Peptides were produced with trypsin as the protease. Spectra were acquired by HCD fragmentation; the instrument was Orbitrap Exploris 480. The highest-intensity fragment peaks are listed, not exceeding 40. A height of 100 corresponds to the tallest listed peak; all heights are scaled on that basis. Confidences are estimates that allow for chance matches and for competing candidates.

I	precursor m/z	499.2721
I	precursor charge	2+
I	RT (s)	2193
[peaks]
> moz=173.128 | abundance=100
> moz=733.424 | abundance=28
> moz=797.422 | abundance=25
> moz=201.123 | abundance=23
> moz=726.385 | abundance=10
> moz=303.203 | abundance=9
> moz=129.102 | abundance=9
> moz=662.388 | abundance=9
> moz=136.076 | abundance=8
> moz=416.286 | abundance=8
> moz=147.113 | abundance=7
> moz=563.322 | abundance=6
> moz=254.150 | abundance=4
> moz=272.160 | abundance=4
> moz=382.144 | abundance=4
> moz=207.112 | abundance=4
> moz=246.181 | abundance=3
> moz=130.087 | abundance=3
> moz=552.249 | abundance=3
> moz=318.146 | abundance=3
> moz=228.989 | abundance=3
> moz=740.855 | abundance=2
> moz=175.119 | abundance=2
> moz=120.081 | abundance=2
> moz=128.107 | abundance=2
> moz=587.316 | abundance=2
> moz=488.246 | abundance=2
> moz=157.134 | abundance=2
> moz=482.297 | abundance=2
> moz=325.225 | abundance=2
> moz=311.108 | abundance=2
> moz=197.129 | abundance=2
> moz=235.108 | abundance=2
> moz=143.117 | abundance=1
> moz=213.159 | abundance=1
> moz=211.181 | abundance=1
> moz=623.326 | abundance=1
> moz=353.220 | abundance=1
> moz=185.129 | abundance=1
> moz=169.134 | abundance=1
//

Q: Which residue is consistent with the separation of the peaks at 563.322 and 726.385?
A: Delta = 163.063; match: tyrosine (Y) (residue mass 163.063).

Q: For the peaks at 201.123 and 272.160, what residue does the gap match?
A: The difference is 71.037, which corresponds to alanine (A), residue mass 71.037.

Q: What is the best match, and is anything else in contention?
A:
* SLAYM(ox)IGVK (prob. 99%)

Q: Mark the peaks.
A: 129.102 [y1-H2O+]; 130.087 [y1-NH3+]; 136.076 [immonium Y]; 147.113 [y1+]; 157.134 [LA-CO internal]; 173.128 [a2+]; 185.129 [LA internal]; 201.123 [b2+]; 207.112 [AY-CO internal]; 235.108 [AY internal]; 246.181 [y2+]; 254.150 [b3-H2O+]; 272.160 [b3+]; 303.203 [y3+]; 311.108 [YM(ox) internal]; 318.146 [M(ox)IG internal]; 382.144 [AYM(ox) internal]; 416.286 [y4+]; 563.322 [y5+]; 662.388 [y6-CH4SO+]; 726.385 [y6+]; 733.424 [y7-CH4SO+]; 797.422 [y7+]

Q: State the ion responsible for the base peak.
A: At m/z 173.128: a2+, corresponding to the first 2 residues (SL), charge 1+, minus CO.